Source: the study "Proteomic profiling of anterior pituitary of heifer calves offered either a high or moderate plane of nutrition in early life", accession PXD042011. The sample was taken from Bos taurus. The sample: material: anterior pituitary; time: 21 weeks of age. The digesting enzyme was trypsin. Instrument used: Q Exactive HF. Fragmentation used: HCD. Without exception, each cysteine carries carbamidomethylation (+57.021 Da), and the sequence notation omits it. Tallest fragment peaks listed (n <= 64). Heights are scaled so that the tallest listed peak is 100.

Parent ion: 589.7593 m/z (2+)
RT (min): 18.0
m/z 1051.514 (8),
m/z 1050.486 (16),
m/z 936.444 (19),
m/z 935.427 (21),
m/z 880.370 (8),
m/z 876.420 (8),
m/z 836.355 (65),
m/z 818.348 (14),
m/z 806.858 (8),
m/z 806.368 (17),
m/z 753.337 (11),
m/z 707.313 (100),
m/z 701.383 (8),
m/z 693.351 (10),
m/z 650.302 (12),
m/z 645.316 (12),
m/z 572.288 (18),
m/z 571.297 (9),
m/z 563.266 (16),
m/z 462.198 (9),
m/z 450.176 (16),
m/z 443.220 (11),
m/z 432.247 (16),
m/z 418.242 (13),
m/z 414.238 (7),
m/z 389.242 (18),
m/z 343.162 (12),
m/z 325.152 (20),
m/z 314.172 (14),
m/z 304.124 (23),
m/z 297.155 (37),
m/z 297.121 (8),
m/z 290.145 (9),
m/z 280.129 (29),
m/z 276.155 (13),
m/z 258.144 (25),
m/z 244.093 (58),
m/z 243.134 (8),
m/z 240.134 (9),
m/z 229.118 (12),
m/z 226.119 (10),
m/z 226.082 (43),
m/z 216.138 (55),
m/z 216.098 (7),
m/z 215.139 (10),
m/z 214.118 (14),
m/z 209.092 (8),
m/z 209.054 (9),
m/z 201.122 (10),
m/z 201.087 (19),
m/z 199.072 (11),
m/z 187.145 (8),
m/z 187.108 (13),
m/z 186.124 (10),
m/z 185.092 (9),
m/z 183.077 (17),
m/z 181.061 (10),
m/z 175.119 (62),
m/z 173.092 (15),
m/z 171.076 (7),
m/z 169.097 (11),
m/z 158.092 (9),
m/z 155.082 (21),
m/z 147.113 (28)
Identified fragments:
| m/z | ion |
|---|---|
| 175.119 | y1 |
| 290.145 | y2 |
| 450.176 | y3 |
| 563.266 | y4 |
| 650.302 | y5 |
| 707.313 | y6 |
| 836.355 | y7 |
| 935.427 | y8 |
| 244.093 | b2 |
| 343.162 | b3 |
| 158.092 | y1-NH3 |
| 818.348 | y7-H2O |
| 226.082 | b2-H2O |
| 325.152 | b3-H2O |
| 216.098 | a2 |
| 240.134 | internal-GSL-H2O |
| 258.144 | internal-GSL |
Putative IDs:
* ENVEGSLCDR - 99%
Precursor error: +0.6 ppm | Cleavages seen: 8 of 9 | Protein match: Laminin subunit gamma 3 (LAMC3, F1N0T1) | Species: Bos taurus | Precursor neutral mass: 1177.504 Da | Order not shown by the fragments: E1-N2